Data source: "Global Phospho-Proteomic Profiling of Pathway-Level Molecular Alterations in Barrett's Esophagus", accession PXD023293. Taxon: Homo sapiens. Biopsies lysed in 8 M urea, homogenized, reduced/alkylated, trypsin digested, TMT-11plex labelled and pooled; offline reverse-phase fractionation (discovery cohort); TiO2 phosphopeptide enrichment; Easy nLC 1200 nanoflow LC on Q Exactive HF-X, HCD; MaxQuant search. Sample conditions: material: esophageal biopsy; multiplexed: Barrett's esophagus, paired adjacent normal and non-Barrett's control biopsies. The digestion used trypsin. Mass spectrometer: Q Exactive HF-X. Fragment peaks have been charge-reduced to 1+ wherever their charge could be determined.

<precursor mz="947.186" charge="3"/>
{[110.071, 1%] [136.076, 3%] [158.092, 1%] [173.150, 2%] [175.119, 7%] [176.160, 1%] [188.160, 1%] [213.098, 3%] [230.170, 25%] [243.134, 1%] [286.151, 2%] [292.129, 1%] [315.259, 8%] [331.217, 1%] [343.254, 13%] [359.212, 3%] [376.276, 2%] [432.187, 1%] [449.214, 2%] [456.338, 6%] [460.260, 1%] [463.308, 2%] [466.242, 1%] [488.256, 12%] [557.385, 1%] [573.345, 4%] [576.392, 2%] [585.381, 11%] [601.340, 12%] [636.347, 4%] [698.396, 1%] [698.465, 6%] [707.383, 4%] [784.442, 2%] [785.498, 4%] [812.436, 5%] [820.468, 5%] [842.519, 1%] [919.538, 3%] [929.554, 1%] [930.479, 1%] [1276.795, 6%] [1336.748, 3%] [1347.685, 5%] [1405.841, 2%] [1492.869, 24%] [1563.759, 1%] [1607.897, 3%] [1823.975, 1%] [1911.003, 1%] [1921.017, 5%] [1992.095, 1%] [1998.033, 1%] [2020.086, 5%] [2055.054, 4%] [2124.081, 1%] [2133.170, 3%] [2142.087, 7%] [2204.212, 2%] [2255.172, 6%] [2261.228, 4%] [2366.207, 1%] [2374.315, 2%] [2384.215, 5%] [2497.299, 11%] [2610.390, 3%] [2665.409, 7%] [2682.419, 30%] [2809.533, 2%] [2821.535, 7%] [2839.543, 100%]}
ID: [TMT6plex]-ILELSGSSSEDSEK[TMT6plex]VIAGLYQR (very strong)
Theoretical neutral mass: 2838.5380 Da
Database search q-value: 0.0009
Protein: DNA-dependent protein kinase catalytic subunit (PRKDC, P78527)
Location: 3359-3380
Measured neutral mass: 2838.536 Da
Residues whose order the peaks leave open: S9-E10, Y20-Q21
Fragment assignments: 175.119 = y1, 466.242 = y3, 636.347 = y5, 707.383 = y6, 820.468 = y7, 919.538 = y8, 1276.795 = y9, 1405.841 = y10, 1492.869 = y11, 1607.897 = y12, 1823.975 = y14, 1911.003 = y15, 1998.033 = y16, 2055.054 = y17, 2142.087 = y18, 2255.172 = y19, 2384.215 = y20, 2497.299 = y21, 343.254 = b1, 456.338 = b2, 585.381 = b3, 698.465 = b4, 785.498 = b5, 842.519 = b6, 929.554 = b7, 1347.685 = b11, 1563.759 = b13, 1921.017 = b14, 2020.086 = b15, 2133.170 = b16, 2204.212 = b17, 2261.228 = b18, 2374.315 = b19, 158.092 = y1-NH3, 286.151 = y2-NH3, 449.214 = y3-NH3, 2124.081 = y18-H2O, 2366.207 = y20-H2O, 315.259 = a1, 557.385 = a3, 1992.095 = a15, 2839.543 = prec, 243.134 = internal LE, 292.129 = internal YQ, 136.076 = Y immonium, 230.170 = tag ion